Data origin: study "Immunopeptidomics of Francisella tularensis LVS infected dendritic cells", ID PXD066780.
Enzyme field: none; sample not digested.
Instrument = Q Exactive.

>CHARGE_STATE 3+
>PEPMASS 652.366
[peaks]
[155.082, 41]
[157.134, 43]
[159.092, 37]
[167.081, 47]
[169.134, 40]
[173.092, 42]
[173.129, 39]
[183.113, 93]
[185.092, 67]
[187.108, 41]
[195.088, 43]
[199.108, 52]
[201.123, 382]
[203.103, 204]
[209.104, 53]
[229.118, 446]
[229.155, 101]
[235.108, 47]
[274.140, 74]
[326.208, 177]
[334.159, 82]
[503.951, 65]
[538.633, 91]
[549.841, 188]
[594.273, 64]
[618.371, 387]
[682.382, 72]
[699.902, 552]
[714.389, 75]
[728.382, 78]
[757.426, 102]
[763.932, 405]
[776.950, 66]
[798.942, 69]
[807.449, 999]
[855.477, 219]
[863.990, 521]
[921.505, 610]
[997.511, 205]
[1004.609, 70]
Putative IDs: {"LDLSQYHAVAVRRVLNT": "90%"}
Elemental formula: C86H143N27O25; Monoisotopic mass: 1954.0748 Da; Matched intensity: 70%; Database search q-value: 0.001; Protein: Sulfhydryl oxidase 1 (Qsox1, Q8BND5); Protein positions: 208-224; Organism: Mus musculus; Precursor neutral mass: 1954.076 Da
Peak labels: a2 at 201.123; internal HA at 209.104; b2 at 229.118; y14+++ at 538.633; y10++ at 549.841; y11++ at 618.371; y12++ at 699.902; y13++ at 763.932; y14-NH3++ at 798.942; y14++ at 807.449; y15-NH3++ at 855.477; y15++ at 863.990; y16++ at 921.505